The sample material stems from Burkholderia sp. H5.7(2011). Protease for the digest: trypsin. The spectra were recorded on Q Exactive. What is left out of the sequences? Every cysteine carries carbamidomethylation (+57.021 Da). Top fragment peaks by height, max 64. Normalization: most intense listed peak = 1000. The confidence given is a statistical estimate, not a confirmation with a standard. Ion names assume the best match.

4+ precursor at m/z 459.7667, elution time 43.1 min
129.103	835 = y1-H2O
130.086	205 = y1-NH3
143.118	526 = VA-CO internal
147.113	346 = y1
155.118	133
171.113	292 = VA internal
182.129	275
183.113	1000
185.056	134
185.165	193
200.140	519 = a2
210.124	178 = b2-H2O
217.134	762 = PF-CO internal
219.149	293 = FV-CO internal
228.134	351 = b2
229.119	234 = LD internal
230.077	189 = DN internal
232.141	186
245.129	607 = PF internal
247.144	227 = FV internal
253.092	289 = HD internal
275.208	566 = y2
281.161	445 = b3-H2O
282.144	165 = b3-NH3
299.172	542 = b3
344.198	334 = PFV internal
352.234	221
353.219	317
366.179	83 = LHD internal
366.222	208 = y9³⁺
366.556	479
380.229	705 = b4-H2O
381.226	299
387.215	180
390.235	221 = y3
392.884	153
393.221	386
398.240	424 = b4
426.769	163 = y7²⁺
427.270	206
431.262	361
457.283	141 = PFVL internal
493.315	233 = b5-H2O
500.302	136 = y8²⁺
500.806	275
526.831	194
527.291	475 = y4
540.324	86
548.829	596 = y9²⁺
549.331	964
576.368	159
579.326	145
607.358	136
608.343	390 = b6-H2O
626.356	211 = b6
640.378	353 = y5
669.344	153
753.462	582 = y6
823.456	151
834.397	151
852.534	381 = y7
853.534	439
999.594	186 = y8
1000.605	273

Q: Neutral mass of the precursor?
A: 1835.038 Da. Working: subtract the proton mass 1.00728 from the m/z, then multiply by 4.

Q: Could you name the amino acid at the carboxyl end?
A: Residue: lysine (K).

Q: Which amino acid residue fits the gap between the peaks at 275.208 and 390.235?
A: For a gap of 115.027, the match is aspartate (D), with residue mass 115.027.

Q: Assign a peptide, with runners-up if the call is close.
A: QVAVLDNPFVLLHDKK - firm

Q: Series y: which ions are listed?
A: y1, y2, y3, y4, y5, y6, y7, y8 and y9.

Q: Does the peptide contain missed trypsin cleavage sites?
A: The peptide has 1, after K15.

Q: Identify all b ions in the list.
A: b2, b3, b4 and b6.

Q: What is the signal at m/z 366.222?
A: m/z: 366.222 | Ion: y9³⁺ | Description: the last 9 residues (PFVLLHDKK), charge 3+